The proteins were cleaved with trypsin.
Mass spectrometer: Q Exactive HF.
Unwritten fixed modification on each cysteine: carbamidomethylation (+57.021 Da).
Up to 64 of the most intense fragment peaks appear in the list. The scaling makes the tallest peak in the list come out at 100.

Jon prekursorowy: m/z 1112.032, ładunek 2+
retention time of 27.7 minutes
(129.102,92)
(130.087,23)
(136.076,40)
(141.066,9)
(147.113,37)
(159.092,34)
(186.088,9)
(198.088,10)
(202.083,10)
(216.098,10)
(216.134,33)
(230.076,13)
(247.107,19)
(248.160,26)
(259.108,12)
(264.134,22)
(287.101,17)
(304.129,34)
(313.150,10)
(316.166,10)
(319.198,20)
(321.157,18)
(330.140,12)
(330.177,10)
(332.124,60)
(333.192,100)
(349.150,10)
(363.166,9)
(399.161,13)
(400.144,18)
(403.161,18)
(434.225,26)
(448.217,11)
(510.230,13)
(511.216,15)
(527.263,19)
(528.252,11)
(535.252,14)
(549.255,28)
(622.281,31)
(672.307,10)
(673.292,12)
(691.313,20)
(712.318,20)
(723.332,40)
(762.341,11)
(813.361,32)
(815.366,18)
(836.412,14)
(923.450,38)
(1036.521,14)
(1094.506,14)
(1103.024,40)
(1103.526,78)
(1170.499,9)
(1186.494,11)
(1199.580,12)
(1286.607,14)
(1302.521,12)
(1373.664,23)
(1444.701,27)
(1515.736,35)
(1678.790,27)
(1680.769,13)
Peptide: QSNSKYAASSYLSLTSSDWK (very strong, 99%)
Mods: none | Calculated mass: 2222.0491 Da | Matched intensity: 63% | Precursor neutral mass: 2222.049 Da
Ion assignments:
* 333.192 = y(2)
* 129.102 = y(1)-18
* 1103.526 = parent-17^2
* 1103.024 = parent-18^2
* 723.332 = y(6)
* 136.076 = immonium Y
* 923.450 = y(8)
* 147.113 = y(1)
* 1515.736 = y(14)
* 159.092 = immonium W
* 216.134 = internal SK
* 622.281 = y(5)
* 1678.790 = y(15)
* 1444.701 = y(13)
* 130.087 = y(1)-17
* 1373.664 = y(12)
* 691.313 = b(6)-17
* 527.263 = b(5)-18
* 400.144 = b(4)-17
* 1036.521 = y(9)
* 836.412 = y(7)
* 535.252 = y(4)
* 1286.607 = y(11)
* 399.161 = b(4)-18
* 330.140 = b(3)
* 1199.580 = y(10)
* 762.341 = b(7)-17
* 448.217 = y(3)
* 330.177 = internal NSK
* 198.088 = b(2)-18
* 216.098 = b(2)
* 202.083 = internal SN
* 316.166 = y(2)-17
* 1170.499 = b(11)-17